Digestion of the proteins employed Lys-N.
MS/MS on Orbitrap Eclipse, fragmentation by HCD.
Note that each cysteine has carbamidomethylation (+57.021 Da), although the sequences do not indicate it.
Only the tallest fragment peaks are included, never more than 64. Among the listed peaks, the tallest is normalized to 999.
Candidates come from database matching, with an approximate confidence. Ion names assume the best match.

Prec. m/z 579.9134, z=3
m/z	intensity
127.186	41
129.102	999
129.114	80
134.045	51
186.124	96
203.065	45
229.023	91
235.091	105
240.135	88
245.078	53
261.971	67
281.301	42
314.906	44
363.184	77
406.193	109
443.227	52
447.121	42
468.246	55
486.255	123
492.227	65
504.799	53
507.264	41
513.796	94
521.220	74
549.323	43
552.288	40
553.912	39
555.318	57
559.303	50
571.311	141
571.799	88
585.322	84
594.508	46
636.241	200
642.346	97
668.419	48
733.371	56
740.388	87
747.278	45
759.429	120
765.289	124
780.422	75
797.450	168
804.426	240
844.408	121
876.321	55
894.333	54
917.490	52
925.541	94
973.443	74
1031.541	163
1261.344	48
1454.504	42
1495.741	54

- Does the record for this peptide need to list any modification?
  No modification to report.

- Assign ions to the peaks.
  134.045 [y1], 406.193 [y4], 521.220 [y5], 636.241 [y6], 765.289 [y7], 894.333 [y8], 486.255 [b4], 585.322 [b5], 642.346 [b6], 844.408 [b8], 973.443 [b9], 747.278 [y7-H2O], 876.321 [y8-H2O], 468.246 [b4-H2O]

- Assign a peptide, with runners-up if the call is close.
  KIEDVGSDEEDDSGKD
Estimated confidence: 99%
Could also be: nothing close

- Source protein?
  Heat shock protein HSP 90-beta (HSP90AB1, P08238), residues 249 to 264 (not unique: other genes encoding it, 1).

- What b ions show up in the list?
  b4, b5, b6, b8 and b9.